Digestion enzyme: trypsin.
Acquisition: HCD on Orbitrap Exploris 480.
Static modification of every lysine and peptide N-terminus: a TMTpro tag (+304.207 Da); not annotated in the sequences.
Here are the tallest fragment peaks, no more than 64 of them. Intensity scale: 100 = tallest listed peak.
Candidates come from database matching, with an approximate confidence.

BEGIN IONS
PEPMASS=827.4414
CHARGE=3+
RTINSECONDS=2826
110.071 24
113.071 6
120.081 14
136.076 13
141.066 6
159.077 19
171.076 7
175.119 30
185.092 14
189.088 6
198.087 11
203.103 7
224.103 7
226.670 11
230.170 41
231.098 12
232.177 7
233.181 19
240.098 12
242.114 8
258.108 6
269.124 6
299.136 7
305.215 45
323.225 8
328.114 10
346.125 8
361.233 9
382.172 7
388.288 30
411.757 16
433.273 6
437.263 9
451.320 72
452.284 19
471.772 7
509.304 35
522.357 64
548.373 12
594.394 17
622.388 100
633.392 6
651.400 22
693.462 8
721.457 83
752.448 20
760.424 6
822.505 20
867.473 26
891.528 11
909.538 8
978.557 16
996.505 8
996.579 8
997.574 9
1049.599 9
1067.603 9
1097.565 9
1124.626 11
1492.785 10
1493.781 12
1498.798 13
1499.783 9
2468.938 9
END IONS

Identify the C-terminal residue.
K, lysine.

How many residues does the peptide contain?
Length: 19 residues.

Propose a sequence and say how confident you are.
FGIVTSSAGTGTTEDTEAK
Match confidence: high
Not ruled out: none in contention

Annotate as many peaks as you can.
b3	622.388
b4	721.457
y1	451.320
y2	522.357
tag ion	305.215
b2	509.304
y5	867.473
y3	651.400
y4	752.448
b5	822.505
internal-SA	159.077
b1	452.284
a3	594.394
b7-18	978.557
internal-TT-18	185.092
imm. F	120.081
internal-TE	231.098
b9	1124.626
b6-18	891.528
internal-TED-18	328.114
y7	1097.565
b8-18	1049.599
b8	1067.603
internal-TED	346.125
b6	909.538
a4	693.462
internal-TT	203.103
internal-TS-18	171.076
y3-18	633.392
internal-TS	189.088
internal-SA-18	141.066

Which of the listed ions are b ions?
b1, b2, b3, b4, b5, b6, b8 and b9.